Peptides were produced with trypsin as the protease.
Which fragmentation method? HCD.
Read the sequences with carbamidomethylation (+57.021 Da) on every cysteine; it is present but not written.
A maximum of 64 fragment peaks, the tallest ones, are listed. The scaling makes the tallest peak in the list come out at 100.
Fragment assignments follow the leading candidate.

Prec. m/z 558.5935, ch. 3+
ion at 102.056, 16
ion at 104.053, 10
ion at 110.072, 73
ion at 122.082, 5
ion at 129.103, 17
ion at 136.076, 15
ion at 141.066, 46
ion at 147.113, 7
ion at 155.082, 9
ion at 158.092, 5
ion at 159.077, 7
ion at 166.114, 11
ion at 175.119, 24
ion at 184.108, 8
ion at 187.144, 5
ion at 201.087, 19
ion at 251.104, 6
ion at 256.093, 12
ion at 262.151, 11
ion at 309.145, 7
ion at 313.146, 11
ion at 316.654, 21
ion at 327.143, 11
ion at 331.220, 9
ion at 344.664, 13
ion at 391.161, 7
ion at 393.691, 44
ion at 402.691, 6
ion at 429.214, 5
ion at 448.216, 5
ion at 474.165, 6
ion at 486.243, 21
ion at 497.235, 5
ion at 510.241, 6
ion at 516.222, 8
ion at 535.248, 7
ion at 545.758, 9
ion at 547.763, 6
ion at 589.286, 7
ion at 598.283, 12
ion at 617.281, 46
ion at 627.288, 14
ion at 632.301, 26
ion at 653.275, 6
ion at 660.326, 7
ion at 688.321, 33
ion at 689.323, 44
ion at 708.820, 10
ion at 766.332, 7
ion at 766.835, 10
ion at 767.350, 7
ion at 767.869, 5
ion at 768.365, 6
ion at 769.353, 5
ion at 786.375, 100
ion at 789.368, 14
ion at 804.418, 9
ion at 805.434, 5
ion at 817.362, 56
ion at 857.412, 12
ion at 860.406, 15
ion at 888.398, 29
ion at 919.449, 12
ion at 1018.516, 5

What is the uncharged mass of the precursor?
(m/z − 1.00728) × 3 = 1672.759 Da.

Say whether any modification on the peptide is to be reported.
No, there is none to report.

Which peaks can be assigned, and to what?
102.06 (imm(E)), 104.05 (imm(M)), 155.08 (PG internal), 158.09 (y1-NH3+), 175.12 (y1+), 201.09 (AE internal), 262.15 (y2+), 309.15 (b7++), 316.65 (y6++), 344.66 (b8++), 393.69 (y8++), 429.21 (y9++), 448.22 (y4+), 486.24 (b6+), 535.25 (y5+), 589.29 (a7+), 617.28 (b7+), 632.30 (y6+), 660.33 (a8+), 688.32 (b8+), 689.32 (y7+), 768.37 (y8-H2O+), 769.35 (y8-NH3+), 786.38 (y8+), 789.37 (a9+), 817.36 (b9+), 857.41 (y9+), 860.41 (a10+), 888.40 (b10+)

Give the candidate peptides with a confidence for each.
RGGSGAMAEAPGPSGESR (confident, 99%)